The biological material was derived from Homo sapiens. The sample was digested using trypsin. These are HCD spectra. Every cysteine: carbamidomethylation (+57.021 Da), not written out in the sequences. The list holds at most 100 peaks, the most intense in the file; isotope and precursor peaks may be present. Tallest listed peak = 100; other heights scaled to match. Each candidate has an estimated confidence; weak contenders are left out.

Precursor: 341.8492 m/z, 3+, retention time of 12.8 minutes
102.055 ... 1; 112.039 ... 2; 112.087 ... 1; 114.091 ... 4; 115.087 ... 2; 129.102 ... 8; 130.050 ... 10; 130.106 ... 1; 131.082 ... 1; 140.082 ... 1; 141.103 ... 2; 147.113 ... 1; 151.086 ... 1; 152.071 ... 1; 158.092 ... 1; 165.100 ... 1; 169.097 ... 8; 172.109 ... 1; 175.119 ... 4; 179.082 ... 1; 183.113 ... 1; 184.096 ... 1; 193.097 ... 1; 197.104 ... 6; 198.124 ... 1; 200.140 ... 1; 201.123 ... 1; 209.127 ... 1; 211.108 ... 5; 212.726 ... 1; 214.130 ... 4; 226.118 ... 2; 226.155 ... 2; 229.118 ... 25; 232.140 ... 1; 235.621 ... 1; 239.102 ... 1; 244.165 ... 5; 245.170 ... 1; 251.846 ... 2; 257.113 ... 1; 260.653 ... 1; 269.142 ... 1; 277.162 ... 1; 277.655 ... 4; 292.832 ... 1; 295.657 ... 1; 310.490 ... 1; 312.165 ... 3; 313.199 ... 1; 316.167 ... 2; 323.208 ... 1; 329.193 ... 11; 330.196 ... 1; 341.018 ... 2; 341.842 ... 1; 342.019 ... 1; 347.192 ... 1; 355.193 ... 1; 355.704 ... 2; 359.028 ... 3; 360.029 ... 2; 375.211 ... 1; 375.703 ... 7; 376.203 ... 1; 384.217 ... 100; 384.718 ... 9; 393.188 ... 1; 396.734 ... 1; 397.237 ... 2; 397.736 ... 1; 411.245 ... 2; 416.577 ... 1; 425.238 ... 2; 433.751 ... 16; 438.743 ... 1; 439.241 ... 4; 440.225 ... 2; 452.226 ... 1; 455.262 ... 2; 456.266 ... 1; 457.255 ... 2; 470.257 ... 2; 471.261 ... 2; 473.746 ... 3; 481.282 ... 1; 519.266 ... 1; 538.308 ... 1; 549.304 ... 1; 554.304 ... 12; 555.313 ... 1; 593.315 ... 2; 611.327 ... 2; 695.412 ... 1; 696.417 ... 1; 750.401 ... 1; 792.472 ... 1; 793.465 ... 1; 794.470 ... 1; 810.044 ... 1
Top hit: (+42.01)-DVGRPQPGR (confident, 99%)
Modifications: acetylation on the N-terminus
Calculated mass: 1022.5257 Da
Explained intensity: 69%
Bond coverage: 8 of 8
From protein: Transgelin-2 (TAGLN2, P37802)
Protein positions: 41-49
Species: Homo sapiens
Residues the ladder does not order: none
Annotated peaks: 175.119 = y1 | 232.140 = y2 | 329.193 = y3 | 165.100 = y3²⁺ | 457.255 = y4 | 554.304 = y5 | 277.655 = y5²⁺ | 355.704 = y6²⁺ | 384.217 = y7²⁺ | 433.751 = y8²⁺ | 257.113 = b2 | 235.621 = b4²⁺ | 158.092 = y1-NH3 | 214.130 = y2-H2O | 312.165 = y3-NH3 | 439.241 = y4-H2O | 440.225 = y4-NH3 | 269.142 = y5-NH3²⁺ | 347.192 = y6-NH3²⁺ | 750.401 = y7-NH3 | 375.703 = y7-NH3²⁺ | 425.238 = y8-NH3²⁺ | 239.102 = b2-H2O | 452.226 = b4-H2O | 130.050 = a1 | 229.118 = a2 | 198.124 = int. PQ-CO | 226.118 = int. PQ | 313.199 = int. VGR | 112.087 = imm. R-NH3 | 330.196 = y3 isotope | 376.203 = y7-NH3²⁺ isotope | 384.718 = y7²⁺ isotope